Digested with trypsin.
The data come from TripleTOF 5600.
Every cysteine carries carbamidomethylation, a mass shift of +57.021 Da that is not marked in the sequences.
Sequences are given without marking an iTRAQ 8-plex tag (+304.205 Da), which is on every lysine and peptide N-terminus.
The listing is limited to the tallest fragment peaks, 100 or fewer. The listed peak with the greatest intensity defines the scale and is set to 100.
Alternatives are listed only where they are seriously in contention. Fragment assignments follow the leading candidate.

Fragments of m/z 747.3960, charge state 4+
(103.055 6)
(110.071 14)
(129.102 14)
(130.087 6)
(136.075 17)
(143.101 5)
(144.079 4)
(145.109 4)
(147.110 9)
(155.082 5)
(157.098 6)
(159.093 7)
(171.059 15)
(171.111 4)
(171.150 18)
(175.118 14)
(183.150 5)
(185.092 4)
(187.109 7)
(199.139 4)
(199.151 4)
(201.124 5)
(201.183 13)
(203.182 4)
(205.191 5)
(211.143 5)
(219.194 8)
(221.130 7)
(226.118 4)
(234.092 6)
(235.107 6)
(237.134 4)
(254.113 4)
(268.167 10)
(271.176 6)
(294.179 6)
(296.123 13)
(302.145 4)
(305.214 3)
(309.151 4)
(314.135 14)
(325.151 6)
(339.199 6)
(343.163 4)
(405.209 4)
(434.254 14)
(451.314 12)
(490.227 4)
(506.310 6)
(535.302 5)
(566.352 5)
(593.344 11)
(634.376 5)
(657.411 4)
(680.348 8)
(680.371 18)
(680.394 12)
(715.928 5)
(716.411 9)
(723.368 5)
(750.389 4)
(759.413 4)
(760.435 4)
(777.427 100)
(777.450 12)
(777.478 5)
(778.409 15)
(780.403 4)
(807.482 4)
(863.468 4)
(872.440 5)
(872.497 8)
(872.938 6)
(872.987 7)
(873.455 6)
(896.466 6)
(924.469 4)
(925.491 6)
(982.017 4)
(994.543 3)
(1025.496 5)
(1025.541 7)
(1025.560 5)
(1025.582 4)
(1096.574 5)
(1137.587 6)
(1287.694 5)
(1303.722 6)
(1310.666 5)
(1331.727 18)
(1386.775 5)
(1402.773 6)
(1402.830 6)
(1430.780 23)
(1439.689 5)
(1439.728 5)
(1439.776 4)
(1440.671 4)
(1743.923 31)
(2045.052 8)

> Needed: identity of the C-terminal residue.
R, arginine.

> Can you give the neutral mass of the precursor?
2985.555 Da. Working: subtract the proton mass 1.00728 from the m/z, then multiply by 4.

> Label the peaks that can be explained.
y1 +R (175.118), y4 +AFL (506.310), y5 +S (593.344), y6 +S (680.371), y7 +P (777.427), y9 +TF (1025.541), y10 +A (1096.574), b1 +E (434.254), b2 +T (535.302), b3 +V (634.376), b10 (1331.727), b11 +V (1430.780), b14 +PTD (1743.923), y2-NH3 (271.176), y7-H2O (759.413), b14-H2O++ (863.468), b17-H2O (2045.052), a10 (1303.722), internal PGA (226.118), internal PTD-H2O (296.123), internal PTD (314.135), internal PSSA (343.163), internal PSSAF (490.227), cleaved tag (305.214)

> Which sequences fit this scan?
ETVSQRPGATVPTDFATFPSSAFLR
Chance of being right: 0.99

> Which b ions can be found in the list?
b1, b2, b3, b10, b11 and b14.